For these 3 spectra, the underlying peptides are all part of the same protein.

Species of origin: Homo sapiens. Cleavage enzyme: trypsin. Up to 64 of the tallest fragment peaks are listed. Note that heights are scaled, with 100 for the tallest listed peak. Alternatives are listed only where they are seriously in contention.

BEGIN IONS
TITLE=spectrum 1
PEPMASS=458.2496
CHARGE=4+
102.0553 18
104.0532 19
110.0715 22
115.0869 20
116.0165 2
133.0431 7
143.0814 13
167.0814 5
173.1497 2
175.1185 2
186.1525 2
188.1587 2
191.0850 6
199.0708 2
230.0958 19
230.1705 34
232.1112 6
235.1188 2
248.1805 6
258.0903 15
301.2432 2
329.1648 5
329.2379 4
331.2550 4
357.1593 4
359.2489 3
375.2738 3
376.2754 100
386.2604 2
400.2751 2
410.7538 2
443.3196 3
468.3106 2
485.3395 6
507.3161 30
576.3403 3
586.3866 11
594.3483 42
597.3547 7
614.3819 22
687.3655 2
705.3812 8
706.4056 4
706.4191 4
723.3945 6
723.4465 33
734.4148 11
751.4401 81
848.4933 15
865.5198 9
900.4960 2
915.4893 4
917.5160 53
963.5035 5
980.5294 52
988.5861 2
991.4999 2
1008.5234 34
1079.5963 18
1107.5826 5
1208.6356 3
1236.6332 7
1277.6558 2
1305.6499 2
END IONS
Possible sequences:
* [+229.1629]-VREHPC[+57.0215]VESMK[+229.1629]	99%
Matched peaks: [(102.0553, "immonium E"), (104.0532, "immonium M"), (110.0715, "immonium H"), (133.0431, "immonium C(cam)"), (230.0958, "PC[+57.0215]-CO internal"), (230.1705, "tag ion"), (235.1188, "HP internal"), (258.0903, "PC[+57.0215] internal"), (301.2432, "a1"), (329.2379, "b1"), (357.1593, "PC[+57.0215]V internal"), (359.2489, "y1-NH3"), (376.2754, "y1"), (468.3106, "b2-NH3"), (485.3395, "b2"), (507.3161, "y2"), (576.3403, "y3-H2O"), (586.3866, "a3"), (594.3483, "y3"), (597.3547, "b3-NH3"), (614.3819, "b3"), (705.3812, "y4-H2O"), (723.3945, "y4"), (723.4465, "a4"), (734.4148, "b4-NH3"), (751.4401, "b4"), (848.4933, "b5"), (915.4893, "precursor(2+)"), (980.5294, "a6"), (991.4999, "b6-NH3"), (1008.5234, "b6"), (1079.5963, "a7"), (1107.5826, "b7"), (1208.6356, "a8"), (1236.6332, "b8"), (1305.6499, "b9-H2O")]

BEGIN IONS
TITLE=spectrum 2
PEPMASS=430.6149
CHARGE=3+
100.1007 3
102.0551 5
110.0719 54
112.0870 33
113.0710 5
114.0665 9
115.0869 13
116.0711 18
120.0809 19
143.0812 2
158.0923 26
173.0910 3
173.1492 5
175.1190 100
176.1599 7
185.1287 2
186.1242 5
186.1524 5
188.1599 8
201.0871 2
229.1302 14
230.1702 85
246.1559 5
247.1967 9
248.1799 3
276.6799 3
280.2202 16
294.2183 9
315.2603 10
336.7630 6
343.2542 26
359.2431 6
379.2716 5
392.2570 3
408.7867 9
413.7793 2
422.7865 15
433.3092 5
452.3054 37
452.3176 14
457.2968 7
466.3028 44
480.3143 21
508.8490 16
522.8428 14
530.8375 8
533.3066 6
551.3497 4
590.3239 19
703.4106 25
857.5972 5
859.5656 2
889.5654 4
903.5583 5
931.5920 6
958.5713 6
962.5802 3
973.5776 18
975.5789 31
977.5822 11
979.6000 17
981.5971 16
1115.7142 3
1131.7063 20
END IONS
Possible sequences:
* [+229.1629]-K[+229.1629]LGSSLAR	99%
Matched peaks: [(112.0870, "immonium R-NH3"), (158.0923, "y1-NH3"), (175.1190, "y1"), (229.1302, "y2-NH3"), (230.1702, "tag ion"), (246.1559, "y2"), (294.2183, "b1(2+)"), (359.2431, "y3"), (379.2716, "b3(2+)"), (413.7793, "b4-H2O(2+)"), (422.7865, "b4(2+)"), (457.2968, "b5-H2O(2+)"), (466.3028, "b5(2+)"), (522.8428, "b6(2+)"), (533.3066, "y5"), (590.3239, "y6"), (703.4106, "y7"), (931.5920, "b5"), (1115.7142, "b7")]

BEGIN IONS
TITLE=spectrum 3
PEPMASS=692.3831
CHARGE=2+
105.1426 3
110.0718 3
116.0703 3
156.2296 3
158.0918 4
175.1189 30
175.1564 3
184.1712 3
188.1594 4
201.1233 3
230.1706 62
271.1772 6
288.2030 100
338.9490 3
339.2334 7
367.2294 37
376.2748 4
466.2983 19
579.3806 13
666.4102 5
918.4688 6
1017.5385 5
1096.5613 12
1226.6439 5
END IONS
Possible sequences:
* [+229.1629]-HVISWEDLR	99%
Matched peaks: [(110.0718, "immonium H"), (158.0918, "y1-NH3"), (175.1189, "y1"), (201.1233, "IS internal"), (230.1706, "tag ion"), (271.1772, "y2-NH3"), (288.2030, "y2"), (339.2334, "a1"), (367.2294, "b1"), (466.2983, "b2"), (579.3806, "b3"), (666.4102, "b4"), (918.4688, "y7"), (1017.5385, "y8"), (1096.5613, "b7")]

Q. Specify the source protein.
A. TGF-beta receptor type-2 (TGFBR2, P37173).

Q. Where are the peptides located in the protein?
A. HVISWEDLR (340-348), KLGSSLAR (349-356), VREHPCVESMK (478-488).

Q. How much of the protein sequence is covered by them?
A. They cover 28 of 567 residues (5%).